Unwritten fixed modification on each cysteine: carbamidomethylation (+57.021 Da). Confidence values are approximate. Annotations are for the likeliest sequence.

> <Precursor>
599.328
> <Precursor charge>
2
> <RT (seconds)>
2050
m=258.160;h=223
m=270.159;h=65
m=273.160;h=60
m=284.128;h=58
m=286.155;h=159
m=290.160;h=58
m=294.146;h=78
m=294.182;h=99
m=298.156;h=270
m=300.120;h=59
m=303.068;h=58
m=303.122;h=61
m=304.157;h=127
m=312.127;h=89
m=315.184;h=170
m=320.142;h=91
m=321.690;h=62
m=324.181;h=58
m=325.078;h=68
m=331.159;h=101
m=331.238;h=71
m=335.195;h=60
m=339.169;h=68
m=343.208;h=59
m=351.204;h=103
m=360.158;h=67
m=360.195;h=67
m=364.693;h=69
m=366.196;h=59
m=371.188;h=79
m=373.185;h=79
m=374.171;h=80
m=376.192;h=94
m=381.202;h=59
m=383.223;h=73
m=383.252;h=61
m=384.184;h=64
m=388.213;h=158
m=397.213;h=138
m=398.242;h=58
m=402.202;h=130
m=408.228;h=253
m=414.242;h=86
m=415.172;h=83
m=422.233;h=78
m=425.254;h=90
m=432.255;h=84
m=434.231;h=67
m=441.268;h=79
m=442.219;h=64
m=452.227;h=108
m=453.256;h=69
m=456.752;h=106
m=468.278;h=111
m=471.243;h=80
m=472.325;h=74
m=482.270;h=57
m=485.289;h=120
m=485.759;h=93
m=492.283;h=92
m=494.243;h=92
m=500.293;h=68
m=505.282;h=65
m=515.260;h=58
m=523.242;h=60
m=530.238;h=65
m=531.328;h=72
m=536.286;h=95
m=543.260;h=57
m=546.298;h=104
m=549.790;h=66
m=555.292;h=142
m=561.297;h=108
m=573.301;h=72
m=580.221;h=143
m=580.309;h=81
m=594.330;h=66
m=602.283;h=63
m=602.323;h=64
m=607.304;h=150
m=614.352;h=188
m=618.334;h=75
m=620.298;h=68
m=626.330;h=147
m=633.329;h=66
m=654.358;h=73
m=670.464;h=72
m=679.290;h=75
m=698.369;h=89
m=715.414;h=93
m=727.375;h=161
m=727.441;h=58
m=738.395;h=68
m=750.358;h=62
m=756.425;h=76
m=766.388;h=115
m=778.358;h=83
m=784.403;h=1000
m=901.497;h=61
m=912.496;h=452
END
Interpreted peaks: 294.18 is y2, 351.20 is y3, 408.23 is y4, 555.29 is y5, 626.33 is y6, 727.38 is y7, 784.40 is y8, 912.50 is y9, 456.75 is y9 2+, 549.79 is y10 2+, 286.16 is b2, 766.39 is y8-H2O, 384.18 is y8-NH3 2+, 453.26 is b4-H2O, 258.16 is a2
Suggested sequence: VWKGTAFGGFK (99%)
Calculated monoisotopic mass: 1196.6342 Da
Explained intensity: 31%
Bonds covered: 9 of 10
Source protein: S-(hydroxymethyl)glutathione dehydrogenase (A0A8I6YNZ7)
Precursor neutral mass: 1196.641 Da

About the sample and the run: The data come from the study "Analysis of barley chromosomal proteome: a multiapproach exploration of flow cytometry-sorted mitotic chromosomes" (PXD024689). Source species: Hordeum vulgare. Conditions of this sample: strain: Morex. Digestion protease: trypsin. The mass spectrometer was maXis.